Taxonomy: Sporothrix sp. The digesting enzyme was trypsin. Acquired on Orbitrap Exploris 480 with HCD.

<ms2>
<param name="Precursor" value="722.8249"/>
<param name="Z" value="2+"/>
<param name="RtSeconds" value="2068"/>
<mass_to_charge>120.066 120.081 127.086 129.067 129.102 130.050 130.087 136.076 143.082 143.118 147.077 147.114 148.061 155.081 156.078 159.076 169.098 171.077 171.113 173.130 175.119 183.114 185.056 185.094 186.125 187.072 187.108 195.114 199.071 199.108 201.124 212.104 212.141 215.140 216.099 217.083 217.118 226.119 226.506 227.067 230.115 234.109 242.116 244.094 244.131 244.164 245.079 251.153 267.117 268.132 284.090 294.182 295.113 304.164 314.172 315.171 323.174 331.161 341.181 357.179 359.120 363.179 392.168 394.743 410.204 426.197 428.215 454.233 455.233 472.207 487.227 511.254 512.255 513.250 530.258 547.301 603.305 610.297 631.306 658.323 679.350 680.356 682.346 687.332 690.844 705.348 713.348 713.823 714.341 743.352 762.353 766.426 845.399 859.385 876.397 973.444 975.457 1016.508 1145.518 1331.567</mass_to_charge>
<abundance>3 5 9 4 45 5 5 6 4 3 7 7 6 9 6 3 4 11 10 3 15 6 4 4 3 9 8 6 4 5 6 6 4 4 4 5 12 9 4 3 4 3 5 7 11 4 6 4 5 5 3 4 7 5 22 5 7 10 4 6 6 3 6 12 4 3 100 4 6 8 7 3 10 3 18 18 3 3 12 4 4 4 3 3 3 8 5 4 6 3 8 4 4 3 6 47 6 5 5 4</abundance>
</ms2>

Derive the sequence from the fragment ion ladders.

The neutral mass calculated from the precursor m/z 722.8249 and charge 2+ is 1443.635 Da.

y ions, from the C-terminus, starting at water plus a proton (19.018):
y1 175.119: +156.101 = R
y2 304.164: +129.045 = E
y4 530.258: +226.094 = maybe E + P; order not shown
y5 631.306: +101.048 = T
y6 762.353: +131.047 = M
y7 876.397: +114.044 = N
y8 973.444: +97.047 = P
y(n) 1331.567: +358.123 = a gap, not read here
From the final y ion to the full peptide (MH+): 113.08 = L/I

b ladder, read from the N-terminal end, beginning with a proton (1.007):
b2 171.113: +170.106 = maybe A + V, or G + L/I; order not shown
b(n) 357.179: +186.066 = maybe W, or A + D, or E + G; order not shown
b(n) 472.207: +115.028 = D

Joining the ladders at b 171.113 and y 1331.567: 57.03 = G

From these steps alone: LG{186.066}DPNMT{226.094}ER. Leu and Ile weigh the same, so both are written L.

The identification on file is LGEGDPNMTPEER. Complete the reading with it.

- EG: calculated 186.064, observed 186.066
- PE: calculated 226.095, observed 226.094
The peptide's calculated mass is 1443.630 Da.

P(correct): 99%
Interpreted peaks: 175.119 (y1), 304.164 (y2), 530.258 (y4), 631.306 (y5), 762.353 (y6), 876.397 (y7), 973.444 (y8), 487.227 (y8²⁺), 1145.518 (y10), 1331.567 (y12), 171.113 (b2), 357.179 (b4), 472.207 (b5), 512.255 (y4-H2O), 143.118 (a2), 713.823 (precursor-H2O²⁺), 244.094 (internal-GEG), 359.120 (internal-GEGD)